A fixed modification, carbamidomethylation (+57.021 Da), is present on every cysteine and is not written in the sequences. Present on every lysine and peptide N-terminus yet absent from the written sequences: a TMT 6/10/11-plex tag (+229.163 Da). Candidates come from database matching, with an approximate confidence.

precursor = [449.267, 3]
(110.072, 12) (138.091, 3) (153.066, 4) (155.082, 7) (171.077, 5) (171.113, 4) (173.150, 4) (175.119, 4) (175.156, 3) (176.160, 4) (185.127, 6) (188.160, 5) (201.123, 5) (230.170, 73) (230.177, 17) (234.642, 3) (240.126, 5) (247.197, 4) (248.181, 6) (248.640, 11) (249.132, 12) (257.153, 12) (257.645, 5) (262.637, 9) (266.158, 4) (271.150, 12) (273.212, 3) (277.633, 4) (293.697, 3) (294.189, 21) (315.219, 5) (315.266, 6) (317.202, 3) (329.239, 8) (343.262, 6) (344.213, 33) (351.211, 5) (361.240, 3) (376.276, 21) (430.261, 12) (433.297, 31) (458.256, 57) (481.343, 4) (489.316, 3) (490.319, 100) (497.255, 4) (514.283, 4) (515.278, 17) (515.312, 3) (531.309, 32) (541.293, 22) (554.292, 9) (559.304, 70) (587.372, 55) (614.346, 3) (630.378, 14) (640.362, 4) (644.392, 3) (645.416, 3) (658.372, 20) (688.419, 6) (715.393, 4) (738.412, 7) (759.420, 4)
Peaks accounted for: y3 490.319; whole tag 230.170; b3 559.304; b2 458.256; y4 587.372; b1 344.213; a3 531.309; y2 433.297; b3-H2O 541.293; y4++ 294.189; y1 376.276; b4 658.372; a4 630.378; a2 430.261; PG internal 155.082; y5 688.419; TV internal 201.123; b5 759.420; b4-H2O 640.362
Peptide call: NNTVTPGGK
Match probability: 0.99
Formula: C52[13C]8H102N14[15N]2O18
Calculated monoisotopic mass: 1344.7767 Da
Matched intensity: 69%
Bond coverage: 8 of 8
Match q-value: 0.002
Protein: Large ribosomal subunit protein eL33 (RPL35A, P18077)
Protein's organism: Homo sapiens
Observed mass: 1344.779 Da

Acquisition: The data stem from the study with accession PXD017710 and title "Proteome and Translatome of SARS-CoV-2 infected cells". The sample was sourced from Homo sapiens. Sample details: run type: fraction series; material: cells; fraction: 5. Digestion protease: trypsin. These are HCD spectra acquired on Q Exactive HF.